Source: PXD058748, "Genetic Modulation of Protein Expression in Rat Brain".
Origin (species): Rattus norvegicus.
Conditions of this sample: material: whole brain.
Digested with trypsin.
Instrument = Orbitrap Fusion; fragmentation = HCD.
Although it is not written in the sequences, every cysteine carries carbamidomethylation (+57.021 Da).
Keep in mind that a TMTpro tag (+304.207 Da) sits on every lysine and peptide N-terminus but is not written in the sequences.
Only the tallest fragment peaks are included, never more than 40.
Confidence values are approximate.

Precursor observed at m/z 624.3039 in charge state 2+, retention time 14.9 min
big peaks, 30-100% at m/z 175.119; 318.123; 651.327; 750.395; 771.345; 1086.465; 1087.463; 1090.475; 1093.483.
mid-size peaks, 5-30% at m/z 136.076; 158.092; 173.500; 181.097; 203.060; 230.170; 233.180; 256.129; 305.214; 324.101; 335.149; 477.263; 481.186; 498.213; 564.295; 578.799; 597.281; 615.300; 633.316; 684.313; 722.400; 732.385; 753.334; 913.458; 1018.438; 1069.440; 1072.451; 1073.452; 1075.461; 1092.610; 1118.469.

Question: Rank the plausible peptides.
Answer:
1) GDSSVYCR (0.99)

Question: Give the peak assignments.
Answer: 175.119 is y1 +R, 335.149 is y2 +C, 498.213 is y3 +Y, 597.281 is y4 +V, 684.313 is y5 +S, 771.345 is y6 +S, 477.263 is b2 +GD, 564.295 is b3 +S, 651.327 is b4 +S, 750.395 is b5 +V, 913.458 is b6 +Y, 158.092 is y1-NH3, 318.123 is y2-NH3, 481.186 is y3-NH3, 753.334 is y6-H2O, 633.316 is b4-H2O, 732.385 is b5-H2O, 722.400 is a5, 615.300 is parent-H2O²⁺, 324.101 is int YC, 136.076 is immonium Y, 305.214 is cleaved tag

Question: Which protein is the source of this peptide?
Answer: Complement component receptor 1-like protein (Cr1l, Q63135), residues 269 to 276; the same sequence is also encoded elsewhere (other genes: 2).

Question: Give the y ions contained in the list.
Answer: y1, y2, y3, y4, y5 and y6.